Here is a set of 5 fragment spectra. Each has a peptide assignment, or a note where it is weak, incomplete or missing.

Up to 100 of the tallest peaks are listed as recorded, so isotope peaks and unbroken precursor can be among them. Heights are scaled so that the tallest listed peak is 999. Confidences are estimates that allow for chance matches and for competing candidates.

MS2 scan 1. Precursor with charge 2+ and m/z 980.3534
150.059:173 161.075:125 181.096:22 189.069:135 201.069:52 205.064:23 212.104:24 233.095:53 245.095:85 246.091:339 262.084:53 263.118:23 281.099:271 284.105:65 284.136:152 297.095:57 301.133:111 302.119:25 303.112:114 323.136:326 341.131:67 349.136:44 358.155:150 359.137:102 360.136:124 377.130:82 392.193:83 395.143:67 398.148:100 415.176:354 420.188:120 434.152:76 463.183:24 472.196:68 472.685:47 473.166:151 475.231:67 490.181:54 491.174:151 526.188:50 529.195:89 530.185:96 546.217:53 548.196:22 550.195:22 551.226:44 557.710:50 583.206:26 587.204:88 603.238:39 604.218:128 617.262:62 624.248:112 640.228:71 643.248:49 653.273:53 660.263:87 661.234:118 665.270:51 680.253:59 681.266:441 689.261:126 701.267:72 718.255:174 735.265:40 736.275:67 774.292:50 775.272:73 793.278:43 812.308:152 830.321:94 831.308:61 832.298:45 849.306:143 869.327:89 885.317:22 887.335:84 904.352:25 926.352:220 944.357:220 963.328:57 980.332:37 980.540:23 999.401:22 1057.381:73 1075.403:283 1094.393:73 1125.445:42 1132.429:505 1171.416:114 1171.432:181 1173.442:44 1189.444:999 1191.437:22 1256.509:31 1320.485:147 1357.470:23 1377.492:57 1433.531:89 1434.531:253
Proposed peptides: {"EPNPM[Oxidation]GGMGGMGGMGGMGGMM": "favoured, 65%", "EPNPMGGM[Oxidation]GGMGGMGGMGGMM": "outside chance, 35%"}
The fragments leave the site open.
Measured neutral mass: 1958.692 Da
Peak assignments (best match):
150.059 y(1)
161.075 internal GM-CO
189.069 internal GM
205.064 internal M[Oxidation]G
212.104 internal PN
245.095 internal PM[Oxidation]
246.091 internal GGM
262.084 internal M[Oxidation]GG
281.099 y(2)
302.119 internal PM[Oxidation]G
303.112 internal GGMG
323.136 b(3)-H2O
359.137 internal NPM[Oxidation]
377.130 y(4)-H2O
395.143 y(4)
420.188 b(4)-H2O
490.181 internal PM[Oxidation]GGM
526.188 y(5)
583.206 y(6)
624.248 b(6)-H2O
640.228 y(7)
681.266 b(7)-H2O
812.308 b(8)-H2O
830.321 b(8)
869.327 b(9)-H2O
885.317 y(10)
887.335 b(9)
926.352 b(10)-H2O
944.357 b(10)
1057.381 b(11)-H2O
1075.403 b(11)
1125.445 b(13)-CH4SO
1132.429 b(12)
1171.432 b(13)-H2O
1189.444 b(13)
1320.485 b(14)
1377.492 b(15)
1434.531 b(16)

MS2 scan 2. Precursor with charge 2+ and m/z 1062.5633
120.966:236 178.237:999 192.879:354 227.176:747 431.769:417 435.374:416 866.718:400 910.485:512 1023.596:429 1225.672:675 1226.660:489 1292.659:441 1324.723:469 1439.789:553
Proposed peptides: {"ILMEAQNVMALTHVDTPLK": "probable, 90%"}
Backbone bonds with an ion: 5 of 18; Measured neutral mass: 2123.112 Da
Peak assignments:
227.176 b(2)
910.485 y(8)
1023.596 y(9)
1225.672 y(11)
1324.723 y(12)

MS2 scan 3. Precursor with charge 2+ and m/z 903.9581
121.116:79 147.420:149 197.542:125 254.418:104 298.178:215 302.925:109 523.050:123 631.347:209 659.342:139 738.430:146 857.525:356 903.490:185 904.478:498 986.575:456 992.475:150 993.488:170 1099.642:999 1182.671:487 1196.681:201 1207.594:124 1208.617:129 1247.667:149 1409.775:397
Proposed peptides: {"SMDNLM[Oxidation]LELLQTGAVR": "favoured, 75%", "SM[Oxidation]DNLMLELLQTGAVR": "outside chance, 15%"}
The fragments leave the site open.
Measured neutral mass: 1805.902 Da
Peak assignments (best match):
631.347 y(6)
857.525 y(8)
986.575 y(9)
1099.642 y(10)

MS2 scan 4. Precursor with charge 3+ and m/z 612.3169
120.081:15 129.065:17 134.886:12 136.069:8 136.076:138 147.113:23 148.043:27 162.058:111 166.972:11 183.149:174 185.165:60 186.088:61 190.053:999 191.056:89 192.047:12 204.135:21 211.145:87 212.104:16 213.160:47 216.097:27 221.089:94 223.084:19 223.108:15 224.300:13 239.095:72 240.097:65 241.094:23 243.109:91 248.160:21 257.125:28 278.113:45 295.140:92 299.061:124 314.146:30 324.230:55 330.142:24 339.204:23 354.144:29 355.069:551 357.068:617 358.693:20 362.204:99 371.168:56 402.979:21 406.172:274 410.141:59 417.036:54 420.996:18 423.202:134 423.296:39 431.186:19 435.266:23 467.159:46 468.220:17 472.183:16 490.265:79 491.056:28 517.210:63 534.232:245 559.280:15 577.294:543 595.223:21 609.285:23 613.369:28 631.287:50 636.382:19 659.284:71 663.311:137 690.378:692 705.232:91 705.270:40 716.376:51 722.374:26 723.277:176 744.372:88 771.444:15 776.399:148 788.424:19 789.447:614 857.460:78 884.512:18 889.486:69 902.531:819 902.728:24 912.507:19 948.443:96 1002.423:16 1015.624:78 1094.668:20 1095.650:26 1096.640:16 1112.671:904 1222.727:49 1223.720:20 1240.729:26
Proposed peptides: {"[Acetyl]-M[Oxidation]YGGQQPILVLSQNTK": "secure, 99%"}
Backbone bonds with an ion: 14 of 15; Measured neutral mass: 1833.929 Da
Peak assignments:
136.076 Y immonium
147.113 y(1)
162.058 a(1)
183.149 internal PI-CO
185.165 internal LV-CO
186.088 internal GQ
190.053 b(1)
191.056 b(1) iso1
211.145 internal PI
213.160 internal LV
216.097 internal SQ
243.109 internal QN
248.160 y(2)
257.125 internal QQ
278.113 internal YGG
314.146 internal GQQ
324.230 internal PIL
330.142 internal SQN
339.204 internal QPI
362.204 y(3)
371.168 internal GGQQ
406.172 internal YGGQ
410.141 b(3)
423.296 internal PILV
431.186 internal SQNT
467.159 b(4)
490.265 y(4)
559.280 y(5)-H2O
577.294 y(5)
595.223 b(5)
659.284 b(6)-CH4SO
690.378 y(6)
705.270 b(6)-H2O
723.277 b(6)
771.444 y(7)-H2O
789.447 y(7)
884.512 y(8)-H2O
902.531 y(8)
1015.624 y(9)
1094.668 y(10)-H2O
1095.650 y(10)-NH3
1112.671 y(10)
1222.727 y(11)-H2O
1223.720 y(11)-H2O iso1
1240.729 y(11)

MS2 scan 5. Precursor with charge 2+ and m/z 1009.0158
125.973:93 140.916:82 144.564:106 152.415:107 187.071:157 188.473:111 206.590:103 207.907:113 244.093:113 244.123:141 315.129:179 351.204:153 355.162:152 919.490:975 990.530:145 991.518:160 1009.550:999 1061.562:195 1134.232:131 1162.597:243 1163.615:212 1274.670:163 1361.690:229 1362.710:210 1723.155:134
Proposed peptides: {"AGGEVELAQTAAPAADTIFGK": "probable, 90%"}
Backbone bonds with an ion: 7 of 20; Measured neutral mass: 2016.017 Da
Peak assignments:
187.071 internal GE
244.093 internal GGE
315.129 b(4)
351.204 y(3)
355.162 internal PAAD
919.490 y(9)
990.530 y(10)
1061.562 y(11)
1162.597 y(12)
1361.690 y(14)

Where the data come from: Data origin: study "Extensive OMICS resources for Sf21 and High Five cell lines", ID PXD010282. Species listed for the study: Spodoptera frugiperda and Trichoplusia ni. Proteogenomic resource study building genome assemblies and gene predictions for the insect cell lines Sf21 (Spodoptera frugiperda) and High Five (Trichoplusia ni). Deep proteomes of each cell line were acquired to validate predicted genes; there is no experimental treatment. Peptides were produced with trypsin as the protease. Multiply charged fragments may be listed at their singly charged m/z, since the data were charge-deconvoluted.